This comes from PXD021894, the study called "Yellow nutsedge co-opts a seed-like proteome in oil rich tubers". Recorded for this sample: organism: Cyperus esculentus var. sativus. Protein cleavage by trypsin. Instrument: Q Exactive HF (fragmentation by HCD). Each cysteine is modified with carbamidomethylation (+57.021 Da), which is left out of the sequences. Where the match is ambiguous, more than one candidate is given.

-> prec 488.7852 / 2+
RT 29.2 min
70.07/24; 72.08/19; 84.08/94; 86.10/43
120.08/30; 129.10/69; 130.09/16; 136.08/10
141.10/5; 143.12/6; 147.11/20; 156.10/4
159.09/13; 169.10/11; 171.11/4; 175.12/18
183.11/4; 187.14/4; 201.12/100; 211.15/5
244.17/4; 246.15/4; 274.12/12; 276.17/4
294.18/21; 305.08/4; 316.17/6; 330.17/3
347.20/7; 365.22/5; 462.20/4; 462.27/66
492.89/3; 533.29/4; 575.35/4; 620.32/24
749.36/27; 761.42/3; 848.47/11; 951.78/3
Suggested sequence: KSWIPAFK
Reliability: 99%
Competing matches: none found
Precursor mass error: +1.7 ppm; Share of listed intensity explained: 60%; Backbone bonds with an ion: 7 of 7; Residues whose order the peaks leave open: none
Assignments:
mz,ion
70.07,Imm-P
84.08,Imm-K-NH3
86.10,Imm-L/I
120.08,Imm-F
129.10,y1-H2O
130.09,y1-NH3
147.11,y1
159.09,Imm-W
276.17,y2-H2O
294.18,y2
316.17,int PAF
365.22,y3
462.27,y4
575.35,y5
761.42,y6
848.47,y7